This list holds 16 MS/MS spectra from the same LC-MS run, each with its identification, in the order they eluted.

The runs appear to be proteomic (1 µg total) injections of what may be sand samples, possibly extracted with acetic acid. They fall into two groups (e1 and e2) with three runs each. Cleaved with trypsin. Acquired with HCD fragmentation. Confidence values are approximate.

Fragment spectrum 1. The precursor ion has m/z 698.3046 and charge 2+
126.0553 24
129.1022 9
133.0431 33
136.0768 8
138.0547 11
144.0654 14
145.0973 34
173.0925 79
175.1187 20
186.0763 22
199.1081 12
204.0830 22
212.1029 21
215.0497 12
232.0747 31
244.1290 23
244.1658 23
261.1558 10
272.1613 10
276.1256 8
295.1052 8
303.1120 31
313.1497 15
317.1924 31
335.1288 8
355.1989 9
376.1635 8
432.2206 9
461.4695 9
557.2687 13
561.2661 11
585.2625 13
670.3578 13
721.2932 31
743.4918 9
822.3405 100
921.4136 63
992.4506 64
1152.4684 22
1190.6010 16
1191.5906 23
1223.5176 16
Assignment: TAAC[Carbamidomethyl]AVTC[Carbamidomethyl]EDAAR (almost certain, 99%)
Peak labels: 133.0431 = immonium C(cam), 145.0973 = a2, 173.0925 = b2, 175.1187 = y1, 232.0747 = internal AC[Carbamidomethyl], 244.1290 = b3, 272.1613 = internal AVT, 303.1120 = internal AAC[Carbamidomethyl], 317.1924 = y3, 432.2206 = y4, 561.2661 = y5, 721.2932 = y6, 822.3405 = y7, 921.4136 = y8, 992.4506 = y9, 1152.4684 = y10, 1223.5176 = y11

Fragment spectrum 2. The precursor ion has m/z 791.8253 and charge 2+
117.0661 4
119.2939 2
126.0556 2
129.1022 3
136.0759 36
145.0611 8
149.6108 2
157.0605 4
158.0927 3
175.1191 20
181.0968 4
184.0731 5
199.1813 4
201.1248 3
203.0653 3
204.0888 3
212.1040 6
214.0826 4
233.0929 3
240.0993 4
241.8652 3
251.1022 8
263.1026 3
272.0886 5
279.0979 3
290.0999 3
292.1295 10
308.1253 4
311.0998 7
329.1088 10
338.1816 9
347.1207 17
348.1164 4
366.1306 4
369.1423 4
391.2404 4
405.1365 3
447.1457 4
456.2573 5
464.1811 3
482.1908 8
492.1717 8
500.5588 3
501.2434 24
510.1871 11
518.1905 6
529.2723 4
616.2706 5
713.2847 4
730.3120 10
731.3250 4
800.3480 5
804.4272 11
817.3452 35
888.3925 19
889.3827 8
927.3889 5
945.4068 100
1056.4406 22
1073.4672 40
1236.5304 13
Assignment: GSSDYQGASNDYYR (almost certain, 99%)
Peak labels: 117.0661 = a2, 136.0759 = immonium Y, 145.0611 = b2, 158.0927 = y1-NH3, 175.1191 = y1, 203.0653 = internal SD, 214.0826 = b3-H2O, 251.1022 = internal DY-CO, 272.0886 = internal SSD-H2O, 279.0979 = internal DY, 290.0999 = internal SSD, 292.1295 = internal YQ, 329.1088 = b4-H2O, 338.1816 = y2, 347.1207 = b4, 348.1164 = internal SDY-H2O, 366.1306 = internal SDY, 464.1811 = internal DYQG, 482.1908 = a5, 492.1717 = b5-H2O, 501.2434 = y3, 510.1871 = b5, 616.2706 = y4, 713.2847 = y5-NH3, 730.3120 = y5, 817.3452 = y6, 888.3925 = y7, 927.3889 = y8-H2O, 945.4068 = y8, 1056.4406 = y9-NH3, 1073.4672 = y9, 1236.5304 = y10

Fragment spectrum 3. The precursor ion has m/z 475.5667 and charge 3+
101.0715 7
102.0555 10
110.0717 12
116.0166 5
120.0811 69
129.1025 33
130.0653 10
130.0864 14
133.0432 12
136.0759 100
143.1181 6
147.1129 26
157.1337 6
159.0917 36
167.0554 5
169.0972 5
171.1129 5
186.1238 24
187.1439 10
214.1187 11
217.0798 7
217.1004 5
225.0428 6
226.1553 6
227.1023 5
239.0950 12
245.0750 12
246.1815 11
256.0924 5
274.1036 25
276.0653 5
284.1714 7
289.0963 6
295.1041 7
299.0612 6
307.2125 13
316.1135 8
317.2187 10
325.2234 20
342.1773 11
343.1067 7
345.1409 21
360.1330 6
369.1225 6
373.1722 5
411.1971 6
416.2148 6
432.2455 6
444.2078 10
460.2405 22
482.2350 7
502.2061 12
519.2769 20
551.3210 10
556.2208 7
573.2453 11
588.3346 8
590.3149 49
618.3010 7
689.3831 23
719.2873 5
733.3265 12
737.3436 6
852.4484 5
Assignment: NVQC[Carbamidomethyl]AYVASDAVK (almost certain, 99%)
Peak labels: 101.0715 = immonium Q, 129.1025 = y1-H2O, 130.0864 = y1-NH3, 133.0432 = immonium C(cam), 136.0759 = immonium Y, 147.1129 = y1, 186.1238 = a2, 214.1187 = b2, 246.1815 = y2, 256.0924 = internal ASD-H2O, 274.1036 = internal ASD, 317.2187 = y3, 342.1773 = b3, 345.1409 = internal ASDA, 360.1330 = internal QC[Carbamidomethyl]A, 373.1722 = internal VASD, 432.2455 = y4, 502.2061 = b4, 519.2769 = y5, 556.2208 = b5-NH3, 573.2453 = b5, 590.3149 = y6, 689.3831 = y7, 719.2873 = b6-NH3, 852.4484 = y8

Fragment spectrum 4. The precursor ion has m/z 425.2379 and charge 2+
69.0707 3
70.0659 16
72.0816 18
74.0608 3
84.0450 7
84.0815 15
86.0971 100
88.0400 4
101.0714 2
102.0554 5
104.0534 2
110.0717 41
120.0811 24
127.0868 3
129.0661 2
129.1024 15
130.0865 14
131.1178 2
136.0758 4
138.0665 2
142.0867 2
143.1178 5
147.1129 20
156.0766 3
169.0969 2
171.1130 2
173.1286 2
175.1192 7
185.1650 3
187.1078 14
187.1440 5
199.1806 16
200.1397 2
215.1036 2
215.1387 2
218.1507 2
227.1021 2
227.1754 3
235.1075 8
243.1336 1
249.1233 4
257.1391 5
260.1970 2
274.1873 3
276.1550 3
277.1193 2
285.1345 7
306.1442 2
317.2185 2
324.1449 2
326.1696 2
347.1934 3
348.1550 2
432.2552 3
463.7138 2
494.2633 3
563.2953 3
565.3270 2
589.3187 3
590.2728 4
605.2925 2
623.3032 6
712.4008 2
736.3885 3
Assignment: LIEFAEK (highly likely, 90%) / HFTFGIK (less likely, 10%)
More than one peptide fits the precursor and some of the fragments.
Peak labels under the best match: 84.0450 = immonium E-H2O, 84.0815 = immonium K-NH3, 86.0971 = immonium L/I, 102.0554 = immonium E, 120.0811 = immonium F, 129.1024 = y1-H2O, 130.0865 = y1-NH3, 147.1129 = y1, 199.1806 = a2, 215.1387 = internal IE-CO, 227.1754 = b2, 243.1336 = internal IE, 249.1233 = internal EF-CO, 276.1550 = y2, 277.1193 = internal EF, 347.1934 = y3, 348.1550 = internal EFA, 494.2633 = y4, 605.2925 = y5-H2O, 623.3032 = y5, 736.3885 = y6

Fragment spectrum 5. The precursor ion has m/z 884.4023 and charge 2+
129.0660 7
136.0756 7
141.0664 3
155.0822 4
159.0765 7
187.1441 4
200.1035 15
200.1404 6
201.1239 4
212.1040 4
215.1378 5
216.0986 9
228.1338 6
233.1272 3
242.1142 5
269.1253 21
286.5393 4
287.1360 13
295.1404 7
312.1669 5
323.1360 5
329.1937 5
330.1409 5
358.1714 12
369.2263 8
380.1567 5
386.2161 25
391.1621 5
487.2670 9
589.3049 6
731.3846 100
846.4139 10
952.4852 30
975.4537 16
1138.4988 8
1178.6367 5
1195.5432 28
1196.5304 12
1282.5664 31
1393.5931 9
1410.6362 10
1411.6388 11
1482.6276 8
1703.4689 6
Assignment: GAASAQSGYEDPFTGPGR (almost certain, 99%)
Peak labels: 129.0660 = b2, 136.0756 = immonium Y, 141.0664 = internal AS-H2O, 155.0822 = internal GP, 159.0765 = internal AS, 200.1035 = b3, 212.1040 = internal GPG, 216.0986 = internal QS, 269.1253 = b4-H2O, 287.1360 = b4, 312.1669 = y3-NH3, 329.1937 = y3, 358.1714 = b5, 386.2161 = y4, 487.2670 = y5, 731.3846 = y7, 846.4139 = y8, 975.4537 = y9, 1195.5432 = y11, 1282.5664 = y12, 1393.5931 = y13-NH3, 1410.6362 = y13, 1411.6388 = y13 isotope

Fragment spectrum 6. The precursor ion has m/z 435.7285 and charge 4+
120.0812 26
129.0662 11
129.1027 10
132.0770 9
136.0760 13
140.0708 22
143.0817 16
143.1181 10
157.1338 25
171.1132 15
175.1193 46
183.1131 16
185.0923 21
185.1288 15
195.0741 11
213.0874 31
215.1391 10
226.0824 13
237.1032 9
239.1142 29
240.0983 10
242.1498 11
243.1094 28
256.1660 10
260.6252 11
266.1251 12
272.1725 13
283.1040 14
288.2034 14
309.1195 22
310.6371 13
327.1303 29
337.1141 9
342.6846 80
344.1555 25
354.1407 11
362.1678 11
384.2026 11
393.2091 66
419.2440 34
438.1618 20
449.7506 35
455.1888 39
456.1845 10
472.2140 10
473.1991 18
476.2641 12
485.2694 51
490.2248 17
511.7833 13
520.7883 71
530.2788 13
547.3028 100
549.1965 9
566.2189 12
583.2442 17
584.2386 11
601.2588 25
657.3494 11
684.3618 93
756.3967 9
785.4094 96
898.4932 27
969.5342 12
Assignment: ETNQQVAALTHQMIR (almost certain, 99%)
Peak labels: 143.0817 = internal AA, 143.1181 = internal VA-CO, 157.1338 = internal AL-CO, 171.1132 = internal VA, 175.1193 = y1, 185.1288 = internal AL, 213.0874 = b2-H2O, 215.1391 = internal LT, 239.1142 = internal TH, 242.1498 = internal VAA, 243.1094 = internal NQ, 256.1660 = internal AAL, 266.1251 = internal HQ, 288.2034 = y2, 327.1303 = b3-H2O, 342.6846 = y5(2+), 344.1555 = internal TNQ, 384.2026 = y6-H2O(2+), 393.2091 = y6(2+), 419.2440 = y3, 449.7506 = y7(2+), 455.1888 = b4-H2O, 472.2140 = internal TNQQ, 473.1991 = b4, 476.2641 = y8-H2O(2+), 485.2694 = y8(2+), 511.7833 = y9-H2O(2+), 520.7883 = y9(2+), 530.2788 = y4-NH3, 547.3028 = y4, 583.2442 = b5-H2O, 601.2588 = b5, 684.3618 = y5, 785.4094 = y6, 898.4932 = y7, 969.5342 = y8

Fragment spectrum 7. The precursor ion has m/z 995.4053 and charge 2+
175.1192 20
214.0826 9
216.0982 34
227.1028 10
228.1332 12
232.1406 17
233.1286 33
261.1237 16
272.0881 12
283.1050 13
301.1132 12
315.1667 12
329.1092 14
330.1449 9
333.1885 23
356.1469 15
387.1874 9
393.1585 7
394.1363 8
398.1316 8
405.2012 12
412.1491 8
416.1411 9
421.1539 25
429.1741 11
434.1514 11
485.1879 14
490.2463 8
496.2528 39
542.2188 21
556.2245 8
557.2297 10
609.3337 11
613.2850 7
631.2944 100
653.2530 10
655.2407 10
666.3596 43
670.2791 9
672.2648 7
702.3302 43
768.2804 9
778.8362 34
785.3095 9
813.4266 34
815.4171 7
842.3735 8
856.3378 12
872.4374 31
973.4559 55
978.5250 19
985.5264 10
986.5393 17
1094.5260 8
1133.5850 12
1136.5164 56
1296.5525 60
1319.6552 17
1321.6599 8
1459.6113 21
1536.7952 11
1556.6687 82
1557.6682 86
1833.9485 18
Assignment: DSSGSPYC[Carbamidomethyl]YC[Carbamidomethyl]FGLYTGR (highly likely, 90%)
Peak labels: 175.1192 = y1, 232.1406 = y2, 233.1286 = internal PY-CO, 261.1237 = internal PY, 272.0881 = b3-H2O, 329.1092 = b4-H2O, 333.1885 = y3, 416.1411 = b5-H2O, 421.1539 = internal PYC[Carbamidomethyl], 434.1514 = b5, 496.2528 = y4, 609.3337 = y5, 666.3596 = y6, 778.8362 = y12(2+), 813.4266 = y7, 973.4559 = y8, 1136.5164 = y9, 1296.5525 = y10, 1459.6113 = y11, 1556.6687 = y12, 1557.6682 = y12 isotope

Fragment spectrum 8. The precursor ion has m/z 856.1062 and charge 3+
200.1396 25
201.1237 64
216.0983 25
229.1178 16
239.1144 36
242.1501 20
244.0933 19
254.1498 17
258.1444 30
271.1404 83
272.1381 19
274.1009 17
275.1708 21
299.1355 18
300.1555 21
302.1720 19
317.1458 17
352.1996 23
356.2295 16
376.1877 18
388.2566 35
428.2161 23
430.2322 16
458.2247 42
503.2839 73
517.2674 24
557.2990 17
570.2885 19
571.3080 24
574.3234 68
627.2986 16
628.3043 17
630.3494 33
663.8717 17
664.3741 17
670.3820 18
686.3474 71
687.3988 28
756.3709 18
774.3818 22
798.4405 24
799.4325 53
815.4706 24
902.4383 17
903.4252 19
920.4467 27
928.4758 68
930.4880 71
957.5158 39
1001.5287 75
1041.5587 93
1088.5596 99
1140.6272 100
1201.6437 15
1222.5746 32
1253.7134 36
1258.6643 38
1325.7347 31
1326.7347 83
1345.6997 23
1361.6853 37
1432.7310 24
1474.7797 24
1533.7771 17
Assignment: TVTNTAGFQLTSSGLSADQLADLQK (almost certain, 99%)
Peak labels: 201.1237 = b2, 216.0983 = internal TN, 229.1178 = internal DL, 242.1501 = internal QL, 244.0933 = internal DQ, 258.1444 = y2-NH3, 275.1708 = y2, 299.1355 = internal TNT-H2O, 302.1720 = b3, 317.1458 = internal TNT, 388.2566 = y3, 428.2161 = internal ADQL, 430.2322 = internal QLTS, 503.2839 = y4, 517.2674 = b5, 557.2990 = y5-NH3, 570.2885 = b6-H2O, 574.3234 = y5, 670.3820 = y6-NH3, 687.3988 = y6, 774.3818 = b8-H2O, 798.4405 = y7-NH3, 815.4706 = y7, 902.4383 = b9-H2O, 903.4252 = b9-NH3, 920.4467 = b9, 930.4880 = y8, 1001.5287 = y9, 1088.5596 = y10, 1201.6437 = y11, 1258.6643 = y12, 1345.6997 = y13, 1432.7310 = y14, 1533.7771 = y15
Probably co-isolated: LGESAIVIELPEGEVR (2+, m/z 855.97): 300.1555 = b3, 458.2247 = b5, 571.3080 = b6, 686.3474 = y6, 799.4325 = y7, 928.4758 = y8, 1041.5587 = y9, 1140.6272 = y10, 1253.7134 = y11

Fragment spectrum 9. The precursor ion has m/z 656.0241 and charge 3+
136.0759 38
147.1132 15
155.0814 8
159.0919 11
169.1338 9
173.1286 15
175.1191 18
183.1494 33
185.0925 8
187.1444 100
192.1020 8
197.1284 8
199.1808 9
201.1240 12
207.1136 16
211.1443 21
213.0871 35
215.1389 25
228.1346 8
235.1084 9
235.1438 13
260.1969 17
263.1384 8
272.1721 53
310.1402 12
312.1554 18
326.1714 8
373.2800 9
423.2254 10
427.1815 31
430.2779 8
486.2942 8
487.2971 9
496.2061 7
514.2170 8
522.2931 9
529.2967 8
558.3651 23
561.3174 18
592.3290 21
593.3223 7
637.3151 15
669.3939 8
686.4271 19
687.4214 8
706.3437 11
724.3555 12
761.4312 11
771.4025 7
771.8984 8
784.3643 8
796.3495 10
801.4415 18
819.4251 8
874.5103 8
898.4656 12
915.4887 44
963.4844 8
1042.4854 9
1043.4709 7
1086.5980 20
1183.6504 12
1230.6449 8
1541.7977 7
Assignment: TIPLPDVDSINDQGQLLK (almost certain, 99%)
Peak labels: 147.1132 = y1, 187.1444 = y3(2+), 197.1284 = b2-H2O, 215.1389 = b2, 260.1969 = y2, 312.1554 = internal PDV, 326.1714 = internal LPD, 373.2800 = y3, 423.2254 = internal PLPD, 427.1815 = internal PDVD, 514.2170 = internal PDVDS, 522.2931 = internal PLPDV, 558.3651 = y5, 669.3939 = y6-NH3, 686.4271 = y6, 771.4025 = y14(2+), 771.8984 = y14(2+) isotope, 801.4415 = y7, 819.4251 = y15-NH3(2+), 898.4656 = y8-NH3, 915.4887 = y8, 1230.6449 = y11, 1541.7977 = y14

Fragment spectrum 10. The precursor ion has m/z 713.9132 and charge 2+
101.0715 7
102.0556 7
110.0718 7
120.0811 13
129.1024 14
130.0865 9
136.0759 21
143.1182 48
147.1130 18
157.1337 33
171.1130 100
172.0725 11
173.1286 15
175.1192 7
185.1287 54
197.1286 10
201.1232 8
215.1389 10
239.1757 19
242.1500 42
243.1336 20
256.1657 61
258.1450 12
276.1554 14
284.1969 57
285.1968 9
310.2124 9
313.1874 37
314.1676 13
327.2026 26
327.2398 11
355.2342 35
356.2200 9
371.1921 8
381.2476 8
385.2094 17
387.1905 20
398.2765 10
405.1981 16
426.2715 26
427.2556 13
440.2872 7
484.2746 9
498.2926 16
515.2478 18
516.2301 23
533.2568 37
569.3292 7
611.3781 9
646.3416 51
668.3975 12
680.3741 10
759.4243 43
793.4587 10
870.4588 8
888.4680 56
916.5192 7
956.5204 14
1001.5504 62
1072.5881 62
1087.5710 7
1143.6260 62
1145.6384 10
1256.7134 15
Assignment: VAIAALEILQEEK (almost certain, 99%)
Peak labels: 101.0715 = immonium Q, 102.0556 = immonium E, 129.1024 = y1-H2O, 130.0865 = y1-NH3, 143.1182 = a2, 147.1130 = y1, 157.1337 = internal AI-CO, 171.1130 = b2, 185.1287 = internal AI, 215.1389 = internal LE-CO, 242.1500 = internal LQ, 243.1336 = internal LE, 256.1657 = internal AIA, 258.1450 = y2-H2O, 276.1554 = y2, 284.1969 = b3, 327.2026 = internal AIAA, 327.2398 = a4, 355.2342 = b4, 356.2200 = internal LEI, 371.1921 = internal LQE, 385.2094 = internal AALE, 387.1905 = y3-H2O, 398.2765 = a5, 405.1981 = y3, 426.2715 = b5, 427.2556 = internal ALEI, 484.2746 = internal EILQ, 515.2478 = y4-H2O, 516.2301 = y4-NH3, 533.2568 = y4, 646.3416 = y5, 668.3975 = b7, 759.4243 = y6, 870.4588 = y7-H2O, 888.4680 = y7, 1001.5504 = y8, 1072.5881 = y9, 1143.6260 = y10, 1256.7134 = y11

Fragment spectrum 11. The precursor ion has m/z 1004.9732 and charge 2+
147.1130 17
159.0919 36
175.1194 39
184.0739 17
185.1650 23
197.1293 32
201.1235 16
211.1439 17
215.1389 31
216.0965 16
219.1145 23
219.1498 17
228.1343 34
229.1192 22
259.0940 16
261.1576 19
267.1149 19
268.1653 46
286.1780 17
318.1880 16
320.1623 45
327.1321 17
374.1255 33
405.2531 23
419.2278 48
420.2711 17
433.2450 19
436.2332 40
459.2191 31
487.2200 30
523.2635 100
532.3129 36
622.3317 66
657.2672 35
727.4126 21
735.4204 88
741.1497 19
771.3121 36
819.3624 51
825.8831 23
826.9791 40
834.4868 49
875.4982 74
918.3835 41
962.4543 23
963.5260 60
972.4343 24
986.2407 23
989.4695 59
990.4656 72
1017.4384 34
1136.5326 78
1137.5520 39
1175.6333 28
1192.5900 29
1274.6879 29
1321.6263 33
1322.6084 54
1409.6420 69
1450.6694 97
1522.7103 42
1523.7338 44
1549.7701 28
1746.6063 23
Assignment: NDSGLLSWFGLGGGASEADR (highly likely, 90%)
Peak labels: 159.0919 = immonium W, 175.1194 = y1, 216.0965 = internal GAS, 228.1343 = internal GLG, 374.1255 = b4, 459.2191 = a5, 487.2200 = b5, 819.3624 = y9, 972.4343 = y11-NH3, 989.4695 = y11, 990.4656 = y11 isotope, 1136.5326 = y12, 1322.6084 = y13, 1409.6420 = y14, 1522.7103 = y15

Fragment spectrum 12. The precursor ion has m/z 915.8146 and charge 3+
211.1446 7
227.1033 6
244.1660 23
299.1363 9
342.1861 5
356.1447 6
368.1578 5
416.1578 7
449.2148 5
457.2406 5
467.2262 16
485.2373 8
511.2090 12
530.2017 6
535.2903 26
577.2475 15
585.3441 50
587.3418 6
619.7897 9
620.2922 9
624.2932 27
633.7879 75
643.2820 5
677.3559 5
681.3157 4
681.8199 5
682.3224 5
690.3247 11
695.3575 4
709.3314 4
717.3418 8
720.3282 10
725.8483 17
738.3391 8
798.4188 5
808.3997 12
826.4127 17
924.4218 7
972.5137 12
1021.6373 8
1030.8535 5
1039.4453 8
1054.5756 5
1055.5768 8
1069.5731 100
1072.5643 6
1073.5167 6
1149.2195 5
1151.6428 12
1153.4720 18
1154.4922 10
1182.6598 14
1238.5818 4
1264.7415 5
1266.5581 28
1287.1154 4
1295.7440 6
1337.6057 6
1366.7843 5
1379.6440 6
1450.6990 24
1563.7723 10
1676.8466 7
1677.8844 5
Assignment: HC[Carbamidomethyl]GGVIGGWDNLLAIIPGGSSVPLMPK (almost certain, 99%)
Peak labels: 211.1446 = internal IP, 244.1660 = y2, 299.1363 = internal PGGS, 342.1861 = internal PLM, 416.1578 = internal WDN, 485.2373 = internal PGGSSV, 511.2090 = b5, 535.2903 = y11(2+), 577.2475 = b11(2+), 585.3441 = y5, 624.2932 = b6, 633.7879 = b12(2+), 681.3157 = b7, 681.8199 = b13-NH3(2+), 682.3224 = b13-NH3(2+) isotope, 690.3247 = b13(2+), 717.3418 = b14-NH3(2+), 720.3282 = b8-H2O, 725.8483 = b14(2+), 738.3391 = b8, 924.4218 = b9, 972.5137 = y10, 1039.4453 = b10, 1069.5731 = y11, 1153.4720 = b11, 1182.6598 = y12, 1238.5818 = a12, 1266.5581 = b12, 1295.7440 = y13, 1366.7843 = y14, 1379.6440 = b13, 1450.6990 = b14, 1563.7723 = b15, 1676.8466 = b16

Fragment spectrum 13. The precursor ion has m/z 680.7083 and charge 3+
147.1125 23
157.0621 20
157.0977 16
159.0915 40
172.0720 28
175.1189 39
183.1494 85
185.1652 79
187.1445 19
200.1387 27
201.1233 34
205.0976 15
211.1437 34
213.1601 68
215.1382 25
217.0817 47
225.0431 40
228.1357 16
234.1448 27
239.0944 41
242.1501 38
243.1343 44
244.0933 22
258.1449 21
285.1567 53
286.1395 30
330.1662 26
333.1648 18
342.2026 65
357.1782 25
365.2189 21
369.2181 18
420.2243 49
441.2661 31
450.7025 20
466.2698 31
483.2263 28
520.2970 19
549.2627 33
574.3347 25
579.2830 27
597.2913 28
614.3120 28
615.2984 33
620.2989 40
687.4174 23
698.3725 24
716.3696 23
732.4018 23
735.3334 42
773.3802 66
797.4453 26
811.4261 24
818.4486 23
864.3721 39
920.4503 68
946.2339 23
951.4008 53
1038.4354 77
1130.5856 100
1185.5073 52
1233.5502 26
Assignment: VLEVLENIPIFGSYTFAK (almost certain, 99%)
Peak labels: 147.1125 = y1, 185.1652 = a2, 200.1387 = y2-H2O, 201.1233 = y2-NH3, 213.1601 = b2, 342.2026 = b3, 357.1782 = internal LEN, 365.2189 = y3, 441.2661 = b4, 466.2698 = y4, 483.2263 = internal YTFA, 716.3696 = y6, 773.3802 = y7, 797.4453 = b7, 920.4503 = y8, 1130.5856 = y10

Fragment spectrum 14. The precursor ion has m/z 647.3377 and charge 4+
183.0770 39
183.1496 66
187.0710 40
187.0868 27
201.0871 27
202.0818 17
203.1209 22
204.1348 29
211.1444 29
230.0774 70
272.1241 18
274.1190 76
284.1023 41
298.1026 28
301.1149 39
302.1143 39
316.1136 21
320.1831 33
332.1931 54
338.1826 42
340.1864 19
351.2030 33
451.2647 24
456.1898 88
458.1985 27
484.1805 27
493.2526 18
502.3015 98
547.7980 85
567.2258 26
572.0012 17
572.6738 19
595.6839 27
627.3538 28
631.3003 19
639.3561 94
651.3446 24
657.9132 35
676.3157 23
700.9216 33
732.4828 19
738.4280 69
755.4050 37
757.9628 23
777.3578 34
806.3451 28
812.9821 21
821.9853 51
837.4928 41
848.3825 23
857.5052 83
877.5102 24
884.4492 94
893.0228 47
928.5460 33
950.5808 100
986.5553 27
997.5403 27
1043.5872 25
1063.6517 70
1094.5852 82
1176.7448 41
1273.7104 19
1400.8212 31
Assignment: EADWNDAAAEISHLILVVHGIGQK (almost certain, 99%)
Peak labels: 183.0770 = b2-H2O, 187.0710 = internal AD, 201.0871 = b2, 202.0818 = internal ND-CO, 230.0774 = internal ND, 272.1241 = internal AAE, 274.1190 = internal DW-CO, 298.1026 = b3-H2O, 301.1149 = internal NDA, 302.1143 = internal DW, 316.1136 = b3, 320.1831 = y6(2+), 332.1931 = y3, 338.1826 = internal ISH, 451.2647 = internal ISHL, 484.1805 = b4-H2O, 502.3015 = y5, 572.0012 = y16(3+), 595.6839 = y17(3+), 639.3561 = y6, 700.9216 = y13(2+), 738.4280 = y7, 812.9821 = y15-H2O(2+), 821.9853 = y15(2+), 837.4928 = y8, 857.5052 = y16(2+), 893.0228 = y17(2+), 928.5460 = y18(2+), 950.5808 = y9, 1063.6517 = y10, 1176.7448 = y11

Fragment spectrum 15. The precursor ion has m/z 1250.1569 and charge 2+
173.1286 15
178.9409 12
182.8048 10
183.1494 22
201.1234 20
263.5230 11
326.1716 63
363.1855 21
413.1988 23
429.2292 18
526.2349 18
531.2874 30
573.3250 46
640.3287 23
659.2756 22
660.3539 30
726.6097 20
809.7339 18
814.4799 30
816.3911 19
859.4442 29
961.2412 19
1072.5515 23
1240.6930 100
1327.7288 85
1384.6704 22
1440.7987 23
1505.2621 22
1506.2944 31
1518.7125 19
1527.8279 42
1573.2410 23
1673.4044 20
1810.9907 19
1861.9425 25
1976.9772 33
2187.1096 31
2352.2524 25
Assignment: SLIPIDSMDSLSPLTDAVIGDIAR (highly likely, 90%)
Peak labels: 173.1286 = a2, 201.1234 = b2, 326.1716 = internal PID, 531.2874 = y5, 814.4799 = y8, 1240.6930 = y12, 1327.7288 = y13, 1440.7987 = y14, 1527.8279 = y15

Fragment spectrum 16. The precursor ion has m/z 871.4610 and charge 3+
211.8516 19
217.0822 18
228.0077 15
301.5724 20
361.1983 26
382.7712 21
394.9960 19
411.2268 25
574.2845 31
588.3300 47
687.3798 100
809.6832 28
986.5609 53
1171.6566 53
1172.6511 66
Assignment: YPIEAIPQTDEALGQWLVNLWR (highly likely, 90%)
Peak labels: 217.0822 = internal TD, 361.1983 = y2, 411.2268 = internal PIEA, 574.2845 = b5, 588.3300 = y4, 687.3798 = b6, 986.5609 = y7, 1171.6566 = y9, 1172.6511 = y9 isotope